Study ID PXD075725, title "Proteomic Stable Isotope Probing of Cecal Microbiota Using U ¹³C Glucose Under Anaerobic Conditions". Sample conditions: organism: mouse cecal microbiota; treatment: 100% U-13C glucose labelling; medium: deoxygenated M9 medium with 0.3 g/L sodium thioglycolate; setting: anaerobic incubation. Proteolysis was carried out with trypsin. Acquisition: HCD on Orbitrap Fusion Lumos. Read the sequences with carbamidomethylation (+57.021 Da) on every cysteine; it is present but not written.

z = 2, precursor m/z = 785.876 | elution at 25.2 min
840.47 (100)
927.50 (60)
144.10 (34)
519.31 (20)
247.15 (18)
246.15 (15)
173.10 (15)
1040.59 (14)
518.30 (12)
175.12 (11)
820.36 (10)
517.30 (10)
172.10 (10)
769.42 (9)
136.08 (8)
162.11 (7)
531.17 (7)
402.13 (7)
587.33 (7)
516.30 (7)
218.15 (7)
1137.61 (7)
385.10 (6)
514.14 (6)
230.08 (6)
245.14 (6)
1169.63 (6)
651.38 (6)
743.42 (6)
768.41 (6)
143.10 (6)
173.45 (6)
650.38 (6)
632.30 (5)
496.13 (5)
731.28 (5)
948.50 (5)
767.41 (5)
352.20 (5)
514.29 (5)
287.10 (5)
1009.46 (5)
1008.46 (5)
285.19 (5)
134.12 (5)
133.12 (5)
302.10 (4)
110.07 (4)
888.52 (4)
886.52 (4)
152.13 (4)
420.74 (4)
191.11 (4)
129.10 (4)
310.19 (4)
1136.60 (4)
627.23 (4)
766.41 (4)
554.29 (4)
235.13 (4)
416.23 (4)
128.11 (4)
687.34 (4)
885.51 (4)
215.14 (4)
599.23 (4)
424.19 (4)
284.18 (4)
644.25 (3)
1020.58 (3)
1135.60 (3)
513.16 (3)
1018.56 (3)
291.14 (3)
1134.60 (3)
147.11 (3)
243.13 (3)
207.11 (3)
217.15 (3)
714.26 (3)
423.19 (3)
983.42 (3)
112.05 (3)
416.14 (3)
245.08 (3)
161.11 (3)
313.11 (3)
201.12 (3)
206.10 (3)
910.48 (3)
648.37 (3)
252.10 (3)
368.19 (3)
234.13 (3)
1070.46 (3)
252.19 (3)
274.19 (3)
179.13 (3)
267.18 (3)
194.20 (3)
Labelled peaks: 175.12 [y1], 230.08 [b2], 274.19 [y2], 287.10 [b3], 302.10 [int(GDE)], 385.10 [b4-NH3], 402.13 [b4], 416.14 [int(NGDE)], 420.74 [y8++], 513.16 [b5-H2O], 514.14 [b5-NH3], 531.17 [b5], 587.33 [y5], 627.23 [b6-NH3], 644.25 [b6], 714.26 [b7-NH3], 731.28 [b7], 743.42 [y7], 840.47 [y8], 910.48 [y9-NH3], 927.50 [y9], 1040.59 [y10], 1169.63 [y11]
Leading candidate: DNGDELSPGVNQAVR - 99%
Elemental formula: C63H103N21O26
Monoisotopic mass: 1569.7383 Da
Bond coverage: 10 of 14
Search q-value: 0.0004
Order not shown by the fragments: D1-N2, G9-V10, N11-A13